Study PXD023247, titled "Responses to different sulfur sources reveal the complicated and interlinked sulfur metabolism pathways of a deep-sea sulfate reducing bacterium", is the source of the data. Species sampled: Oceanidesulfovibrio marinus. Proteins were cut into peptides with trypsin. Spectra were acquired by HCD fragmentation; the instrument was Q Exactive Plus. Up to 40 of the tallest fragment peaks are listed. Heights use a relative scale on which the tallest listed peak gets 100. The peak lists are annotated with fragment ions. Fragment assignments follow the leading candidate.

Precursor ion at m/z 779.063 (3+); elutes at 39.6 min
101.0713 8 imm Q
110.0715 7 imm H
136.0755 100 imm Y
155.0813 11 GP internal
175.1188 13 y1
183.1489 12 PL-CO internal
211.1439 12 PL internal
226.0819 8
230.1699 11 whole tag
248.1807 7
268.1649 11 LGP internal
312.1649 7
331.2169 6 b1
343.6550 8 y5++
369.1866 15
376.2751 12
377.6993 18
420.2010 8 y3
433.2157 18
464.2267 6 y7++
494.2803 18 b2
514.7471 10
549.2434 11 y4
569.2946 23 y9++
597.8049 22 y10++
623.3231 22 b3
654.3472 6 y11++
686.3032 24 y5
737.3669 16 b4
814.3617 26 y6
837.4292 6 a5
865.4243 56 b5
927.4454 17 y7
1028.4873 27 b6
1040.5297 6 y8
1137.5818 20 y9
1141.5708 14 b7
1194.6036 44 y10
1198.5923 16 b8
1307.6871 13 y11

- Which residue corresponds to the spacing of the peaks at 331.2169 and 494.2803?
  Spacing 163.0634 -> tyrosine (Y), residue mass 163.0633.

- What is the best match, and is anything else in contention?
  - (tmt)-TYENQYLGPLIQHEMNR (confidence 0.99)

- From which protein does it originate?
  NADH-quinone oxidoreductase (nuoG, A0ABX6NFY8), residues 132 to 148.

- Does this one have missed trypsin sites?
  Zero.

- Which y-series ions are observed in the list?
  y1, y3, y4, y5, y6, y7, y8, y9, y10 and y11.

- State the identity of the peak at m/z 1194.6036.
  At m/z 1194.6036 the ion is y10, which denotes the last 10 residues (GPLIQHEMNR), charge 1+.